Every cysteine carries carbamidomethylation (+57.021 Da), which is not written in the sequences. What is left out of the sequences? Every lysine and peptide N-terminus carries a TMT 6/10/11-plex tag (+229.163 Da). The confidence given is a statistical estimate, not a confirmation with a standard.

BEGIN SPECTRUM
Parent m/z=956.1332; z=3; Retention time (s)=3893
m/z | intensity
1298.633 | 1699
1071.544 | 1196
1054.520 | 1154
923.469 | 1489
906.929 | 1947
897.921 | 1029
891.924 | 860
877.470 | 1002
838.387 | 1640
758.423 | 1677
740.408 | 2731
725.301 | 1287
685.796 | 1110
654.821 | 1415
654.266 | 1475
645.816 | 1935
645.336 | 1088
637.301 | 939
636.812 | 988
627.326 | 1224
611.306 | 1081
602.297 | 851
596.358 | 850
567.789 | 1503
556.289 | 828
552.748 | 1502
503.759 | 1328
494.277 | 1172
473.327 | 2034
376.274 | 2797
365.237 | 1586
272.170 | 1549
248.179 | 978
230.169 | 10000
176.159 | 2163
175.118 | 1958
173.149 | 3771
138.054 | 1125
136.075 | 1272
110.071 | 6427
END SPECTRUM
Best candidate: S(ph)QEALHEQSSYILSSAETPARPR 0.99
PTMs: phosphorylation on S1
Theoretical neutral mass: 2865.3861 Da
Precursor error: -2.9 ppm
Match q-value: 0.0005
From protein: Ubiquitin carboxyl-terminal hydrolase 40 (USP40, Q9NVE5)
What each peak is: 110.071 (imm. H), 136.075 (imm. Y), 175.118 (y1+), 230.169 (whole tag), 272.170 (y2+), 503.759 (b7-H3PO4++), 552.748 (b7++), 556.289 (b3-H3PO4+), 567.789 (b8-H3PO4++), 596.358 (y5+), 611.306 (b9-H3PO4++), 627.326 (b4-H3PO4+), 654.266 (b3+), 654.821 (b10-H3PO4++), 725.301 (b4+), 740.408 (b5-H3PO4+), 838.387 (b5+), 877.470 (b6-H3PO4+), 923.469 (parent-H3PO4+++), 1054.520 (y10-NH3+), 1071.544 (y10+)

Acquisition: The sample originates from Homo sapiens. Protease: trypsin. Instrument used: Q Exactive.